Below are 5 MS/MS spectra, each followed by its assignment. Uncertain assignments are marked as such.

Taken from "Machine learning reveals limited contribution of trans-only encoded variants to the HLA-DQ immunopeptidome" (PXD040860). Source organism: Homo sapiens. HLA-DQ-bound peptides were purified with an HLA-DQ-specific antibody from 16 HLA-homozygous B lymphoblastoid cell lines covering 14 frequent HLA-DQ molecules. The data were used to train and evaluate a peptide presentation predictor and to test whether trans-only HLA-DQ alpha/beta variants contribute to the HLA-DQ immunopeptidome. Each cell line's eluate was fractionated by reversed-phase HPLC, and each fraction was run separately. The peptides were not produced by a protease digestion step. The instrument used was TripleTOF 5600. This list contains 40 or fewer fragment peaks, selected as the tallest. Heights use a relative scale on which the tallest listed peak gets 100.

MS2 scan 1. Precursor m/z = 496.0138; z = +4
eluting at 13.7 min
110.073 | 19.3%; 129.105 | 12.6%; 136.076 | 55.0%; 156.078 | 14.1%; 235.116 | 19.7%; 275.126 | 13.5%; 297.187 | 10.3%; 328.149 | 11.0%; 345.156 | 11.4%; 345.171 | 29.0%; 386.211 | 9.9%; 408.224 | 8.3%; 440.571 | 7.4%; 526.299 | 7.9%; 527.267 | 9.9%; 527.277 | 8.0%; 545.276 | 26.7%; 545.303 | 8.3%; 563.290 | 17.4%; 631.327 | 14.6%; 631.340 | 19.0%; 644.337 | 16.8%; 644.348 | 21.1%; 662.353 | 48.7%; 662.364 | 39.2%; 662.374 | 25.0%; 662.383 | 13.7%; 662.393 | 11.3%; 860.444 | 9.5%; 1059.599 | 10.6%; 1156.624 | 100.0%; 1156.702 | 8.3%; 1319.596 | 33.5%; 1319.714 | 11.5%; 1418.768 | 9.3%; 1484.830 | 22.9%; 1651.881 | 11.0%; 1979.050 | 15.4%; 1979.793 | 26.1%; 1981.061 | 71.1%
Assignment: HPQVTVYPAKTQPLQHH, probability 99%
Modified residues: none; Molecular formula: C90H137N27O24; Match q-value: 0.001; Source protein: HLA class II histocompatibility antigen, DR beta 3 chain (HLA-DRB3, P79483); Precursor neutral mass: 1980.026 Da
Fragment annotation:
110.073 | 19.3% [Imm-H]; 129.105 | 12.6% [n/a]; 136.076 | 55.0% [Imm-Y]; 156.078 | 14.1% [y1]; 235.116 | 19.7% [b2]; 275.126 | 13.5% [y2-H2O]; 297.187 | 10.3% [n/a]; 328.149 | 11.0% [n/a]; 345.156 | 11.4% [n/a]; 345.171 | 29.0% [b3-H2O]; 386.211 | 9.9% [y10^3]; 408.224 | 8.3% [b11^3]; 440.571 | 7.4% [y11^3]; 526.299 | 7.9% [internal PAKTQ]; 527.267 | 9.9% [n/a]; 527.277 | 8.0% [n/a]; 545.276 | 26.7% [b5-H2O]; 545.303 | 8.3% [n/a]; 563.290 | 17.4% [b5]; 631.327 | 14.6% [y5]; 631.340 | 19.0% [n/a]; 644.337 | 16.8% [n/a]; 644.348 | 21.1% [b6-H2O]; 662.353 | 48.7% [n/a]; 662.364 | 39.2% [b6]; 662.374 | 25.0% [n/a]; 662.383 | 13.7% [n/a]; 662.393 | 11.3% [n/a]; 860.444 | 9.5% [y7]; 1059.599 | 10.6% [y9]; 1156.624 | 100.0% [y10]; 1156.702 | 8.3% [n/a]; 1319.596 | 33.5% [n/a]; 1319.714 | 11.5% [y11]; 1418.768 | 9.3% [y12]; 1484.830 | 22.9% [n/a]; 1651.881 | 11.0% [n/a]; 1979.050 | 15.4% [n/a]; 1979.793 | 26.1% [n/a]; 1981.061 | 71.1% [prec]

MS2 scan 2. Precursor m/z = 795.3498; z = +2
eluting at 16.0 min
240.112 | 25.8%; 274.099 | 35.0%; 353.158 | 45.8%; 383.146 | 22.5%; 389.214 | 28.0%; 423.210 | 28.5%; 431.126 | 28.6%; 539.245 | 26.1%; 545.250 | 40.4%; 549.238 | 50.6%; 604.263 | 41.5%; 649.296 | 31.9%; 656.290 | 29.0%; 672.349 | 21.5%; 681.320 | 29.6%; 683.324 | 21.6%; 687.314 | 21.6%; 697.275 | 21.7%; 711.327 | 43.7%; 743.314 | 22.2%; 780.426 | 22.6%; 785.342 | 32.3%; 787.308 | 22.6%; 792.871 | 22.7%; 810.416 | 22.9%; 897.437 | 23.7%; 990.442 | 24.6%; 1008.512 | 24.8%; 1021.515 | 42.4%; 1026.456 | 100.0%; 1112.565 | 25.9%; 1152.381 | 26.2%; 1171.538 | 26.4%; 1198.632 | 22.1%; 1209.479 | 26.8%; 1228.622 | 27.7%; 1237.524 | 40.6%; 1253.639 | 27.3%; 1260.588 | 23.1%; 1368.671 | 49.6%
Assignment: EPGSPTAAEGEAASAASS, probability 60%
Precursor neutral mass: 1588.685 Da
Fragment annotation:
240.112 | 25.8% [n/a]; 274.099 | 35.0% [n/a]; 353.158 | 45.8% [b4-H2O]; 383.146 | 22.5% [n/a]; 389.214 | 28.0% [n/a]; 423.210 | 28.5% [n/a]; 431.126 | 28.6% [n/a]; 539.245 | 26.1% [n/a]; 545.250 | 40.4% [n/a]; 549.238 | 50.6% [n/a]; 604.263 | 41.5% [n/a]; 649.296 | 31.9% [n/a]; 656.290 | 29.0% [n/a]; 672.349 | 21.5% [n/a]; 681.320 | 29.6% [n/a]; 683.324 | 21.6% [n/a]; 687.314 | 21.6% [n/a]; 697.275 | 21.7% [n/a]; 711.327 | 43.7% [b8]; 743.314 | 22.2% [n/a]; 780.426 | 22.6% [n/a]; 785.342 | 32.3% [n/a]; 787.308 | 22.6% [n/a]; 792.871 | 22.7% [n/a]; 810.416 | 22.9% [n/a]; 897.437 | 23.7% [n/a]; 990.442 | 24.6% [n/a]; 1008.512 | 24.8% [n/a]; 1021.515 | 42.4% [n/a]; 1026.456 | 100.0% [b11]; 1112.565 | 25.9% [n/a]; 1152.381 | 26.2% [n/a]; 1171.538 | 26.4% [n/a]; 1198.632 | 22.1% [n/a]; 1209.479 | 26.8% [n/a]; 1228.622 | 27.7% [n/a]; 1237.524 | 40.6% [b14-H2O]; 1253.639 | 27.3% [n/a]; 1260.588 | 23.1% [n/a]; 1368.671 | 49.6% [n/a]

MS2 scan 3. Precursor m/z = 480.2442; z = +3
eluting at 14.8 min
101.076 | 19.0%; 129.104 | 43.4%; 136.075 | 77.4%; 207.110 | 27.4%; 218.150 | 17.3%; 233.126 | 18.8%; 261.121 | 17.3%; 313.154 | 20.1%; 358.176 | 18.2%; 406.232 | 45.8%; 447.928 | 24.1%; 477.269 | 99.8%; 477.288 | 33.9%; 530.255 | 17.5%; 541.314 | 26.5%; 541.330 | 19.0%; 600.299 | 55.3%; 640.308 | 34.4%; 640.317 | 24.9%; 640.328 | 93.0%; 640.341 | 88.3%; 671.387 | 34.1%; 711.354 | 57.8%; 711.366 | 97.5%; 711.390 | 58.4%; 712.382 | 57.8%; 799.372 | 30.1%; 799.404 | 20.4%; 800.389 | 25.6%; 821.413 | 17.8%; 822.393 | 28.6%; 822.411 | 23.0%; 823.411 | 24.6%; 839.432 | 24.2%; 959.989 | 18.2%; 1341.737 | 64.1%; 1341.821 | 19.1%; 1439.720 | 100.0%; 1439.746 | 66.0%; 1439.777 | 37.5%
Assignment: VGDVTGAQAYASTAK, probability 90%
Modified residues: none; Molecular formula: C61H99N17O23; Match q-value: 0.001; Precursor neutral mass: 1437.711 Da
Fragment annotation:
101.076 | 19.0% [n/a]; 129.104 | 43.4% [a2]; 136.075 | 77.4% [Imm-Y]; 207.110 | 27.4% [n/a]; 218.150 | 17.3% [y2]; 233.126 | 18.8% [n/a]; 261.121 | 17.3% [n/a]; 313.154 | 20.1% [n/a]; 358.176 | 18.2% [internal TGAQ]; 406.232 | 45.8% [y4]; 447.928 | 24.1% [n/a]; 477.269 | 99.8% [y5]; 477.288 | 33.9% [n/a]; 530.255 | 17.5% [n/a]; 541.314 | 26.5% [n/a]; 541.330 | 19.0% [n/a]; 600.299 | 55.3% [b7]; 640.308 | 34.4% [n/a]; 640.317 | 24.9% [n/a]; 640.328 | 93.0% [y6]; 640.341 | 88.3% [n/a]; 671.387 | 34.1% [n/a]; 711.354 | 57.8% [n/a]; 711.366 | 97.5% [y7]; 711.390 | 58.4% [n/a]; 712.382 | 57.8% [n/a]; 799.372 | 30.1% [n/a]; 799.404 | 20.4% [b9]; 800.389 | 25.6% [n/a]; 821.413 | 17.8% [y8-H2O]; 822.393 | 28.6% [y8-NH3]; 822.411 | 23.0% [n/a]; 823.411 | 24.6% [n/a]; 839.432 | 24.2% [y8]; 959.989 | 18.2% [n/a]; 1341.737 | 64.1% [n/a]; 1341.821 | 19.1% [n/a]; 1439.720 | 100.0% [n/a]; 1439.746 | 66.0% [n/a]; 1439.777 | 37.5% [n/a]

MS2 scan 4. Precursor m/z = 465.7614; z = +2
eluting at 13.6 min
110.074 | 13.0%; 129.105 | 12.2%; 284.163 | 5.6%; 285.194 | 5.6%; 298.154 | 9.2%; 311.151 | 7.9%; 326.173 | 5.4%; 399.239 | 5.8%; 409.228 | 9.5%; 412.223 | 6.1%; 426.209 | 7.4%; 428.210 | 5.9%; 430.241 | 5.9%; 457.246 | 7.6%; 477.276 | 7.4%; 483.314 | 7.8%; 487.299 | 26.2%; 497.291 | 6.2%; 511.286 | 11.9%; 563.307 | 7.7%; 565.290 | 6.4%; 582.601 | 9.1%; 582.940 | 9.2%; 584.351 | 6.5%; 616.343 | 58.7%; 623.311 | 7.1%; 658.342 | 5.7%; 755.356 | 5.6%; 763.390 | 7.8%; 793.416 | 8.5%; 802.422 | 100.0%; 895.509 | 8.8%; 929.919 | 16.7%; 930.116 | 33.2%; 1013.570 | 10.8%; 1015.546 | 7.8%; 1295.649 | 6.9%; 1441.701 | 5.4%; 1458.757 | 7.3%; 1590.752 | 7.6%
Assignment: KISGGGGGGKGG-(-0.98), probability 60%
Precursor neutral mass: 929.508 Da
Fragment annotation:
110.074 | 13.0% [n/a]; 129.105 | 12.2% [n/a]; 284.163 | 5.6% [n/a]; 285.194 | 5.6% [n/a]; 298.154 | 9.2% [n/a]; 311.151 | 7.9% [n/a]; 326.173 | 5.4% [n/a]; 399.239 | 5.8% [n/a]; 409.228 | 9.5% [n/a]; 412.223 | 6.1% [n/a]; 426.209 | 7.4% [n/a]; 428.210 | 5.9% [n/a]; 430.241 | 5.9% [n/a]; 457.246 | 7.6% [prec-NH3^2]; 477.276 | 7.4% [n/a]; 483.314 | 7.8% [n/a]; 487.299 | 26.2% [n/a]; 497.291 | 6.2% [n/a]; 511.286 | 11.9% [n/a]; 563.307 | 7.7% [n/a]; 565.290 | 6.4% [n/a]; 582.601 | 9.1% [n/a]; 582.940 | 9.2% [n/a]; 584.351 | 6.5% [n/a]; 616.343 | 58.7% [n/a]; 623.311 | 7.1% [n/a]; 658.342 | 5.7% [n/a]; 755.356 | 5.6% [n/a]; 763.390 | 7.8% [n/a]; 793.416 | 8.5% [n/a]; 802.422 | 100.0% [y11]; 895.509 | 8.8% [n/a]; 929.919 | 16.7% [n/a]; 930.116 | 33.2% [n/a]; 1013.570 | 10.8% [n/a]; 1015.546 | 7.8% [n/a]; 1295.649 | 6.9% [n/a]; 1441.701 | 5.4% [n/a]; 1458.757 | 7.3% [n/a]; 1590.752 | 7.6% [n/a]

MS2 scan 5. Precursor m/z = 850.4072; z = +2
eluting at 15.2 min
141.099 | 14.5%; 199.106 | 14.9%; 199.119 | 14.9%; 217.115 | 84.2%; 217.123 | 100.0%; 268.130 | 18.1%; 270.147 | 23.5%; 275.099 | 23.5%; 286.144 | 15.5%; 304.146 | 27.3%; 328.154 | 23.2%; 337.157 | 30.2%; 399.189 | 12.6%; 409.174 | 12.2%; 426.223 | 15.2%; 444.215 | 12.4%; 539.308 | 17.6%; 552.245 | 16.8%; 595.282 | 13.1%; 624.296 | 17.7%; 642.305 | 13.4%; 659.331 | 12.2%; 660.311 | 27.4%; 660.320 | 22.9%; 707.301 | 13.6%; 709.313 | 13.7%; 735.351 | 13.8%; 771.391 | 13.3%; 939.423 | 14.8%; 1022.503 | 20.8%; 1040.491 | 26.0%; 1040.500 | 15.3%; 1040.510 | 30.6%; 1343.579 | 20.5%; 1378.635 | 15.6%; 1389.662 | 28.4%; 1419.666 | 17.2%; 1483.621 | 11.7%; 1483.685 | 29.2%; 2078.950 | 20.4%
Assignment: TPEAPTSSPATPATSSPT, probability 90%
Modified residues: none; Molecular formula: C71H114N18O30; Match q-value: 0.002; Source protein: Ubiquilin-4 (UBQLN4, Q9NRR5); Precursor neutral mass: 1698.800 Da
Fragment annotation:
141.099 | 14.5% [n/a]; 199.106 | 14.9% [b2]; 199.119 | 14.9% [n/a]; 217.115 | 84.2% [y2]; 217.123 | 100.0% [n/a]; 268.130 | 18.1% [n/a]; 270.147 | 23.5% [internal APT]; 275.099 | 23.5% [n/a]; 286.144 | 15.5% [y3-H2O]; 304.146 | 27.3% [y3]; 328.154 | 23.2% [b3]; 337.157 | 30.2% [n/a]; 399.189 | 12.6% [b4]; 409.174 | 12.2% [n/a]; 426.223 | 15.2% [n/a]; 444.215 | 12.4% [n/a]; 539.308 | 17.6% [n/a]; 552.245 | 16.8% [n/a]; 595.282 | 13.1% [n/a]; 624.296 | 17.7% [n/a]; 642.305 | 13.4% [y7-H2O]; 659.331 | 12.2% [n/a]; 660.311 | 27.4% [n/a]; 660.320 | 22.9% [y7]; 707.301 | 13.6% [n/a]; 709.313 | 13.7% [n/a]; 735.351 | 13.8% [n/a]; 771.391 | 13.3% [n/a]; 939.423 | 14.8% [b10]; 1022.503 | 20.8% [b11-H2O]; 1040.491 | 26.0% [b11]; 1040.500 | 15.3% [n/a]; 1040.510 | 30.6% [n/a]; 1343.579 | 20.5% [n/a]; 1378.635 | 15.6% [b15-H2O]; 1389.662 | 28.4% [n/a]; 1419.666 | 17.2% [n/a]; 1483.621 | 11.7% [n/a]; 1483.685 | 29.2% [b16]; 2078.950 | 20.4% [n/a]